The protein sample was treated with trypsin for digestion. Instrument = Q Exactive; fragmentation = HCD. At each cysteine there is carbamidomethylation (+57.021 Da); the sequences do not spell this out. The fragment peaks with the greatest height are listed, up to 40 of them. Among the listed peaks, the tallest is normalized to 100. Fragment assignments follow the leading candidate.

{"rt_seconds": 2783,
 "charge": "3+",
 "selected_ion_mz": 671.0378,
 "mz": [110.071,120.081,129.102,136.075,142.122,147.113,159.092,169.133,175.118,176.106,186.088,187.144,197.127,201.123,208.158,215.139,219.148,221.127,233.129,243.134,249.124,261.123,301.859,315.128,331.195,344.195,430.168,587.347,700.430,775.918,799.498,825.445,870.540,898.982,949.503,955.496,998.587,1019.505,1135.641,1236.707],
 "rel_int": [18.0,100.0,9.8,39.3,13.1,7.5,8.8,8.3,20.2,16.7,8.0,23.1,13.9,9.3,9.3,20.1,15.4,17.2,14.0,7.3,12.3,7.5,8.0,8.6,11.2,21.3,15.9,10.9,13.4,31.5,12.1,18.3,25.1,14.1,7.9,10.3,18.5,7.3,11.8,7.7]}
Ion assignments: {"110.071": "immonium H", "120.081": "immonium F", "175.118": "y1+", "187.144": "a2+", "197.127": "b2-H2O+", "215.139": "b2+", "315.128": "int. GEQ", "344.195": "b3-H2O+", "587.347": "y5+", "700.430": "y6+", "775.918": "y14++", "799.498": "y7+", "825.445": "y15++", "870.540": "y8+", "898.982": "y16++", "949.503": "y17++", "998.587": "y9+", "1135.641": "y10+", "1236.707": "y11+"}
Putative IDs: {"LTFVGEQTHQAVIAEVIR": 0.99}
Modifications: none; Elemental formula: C90H147N25O27; Monoisotopic mass: 2010.0898 Da; Error: +0.9 ppm; Matched intensity: 61%; Bond coverage: 12 of 17; Neutral mass: 2010.092 Da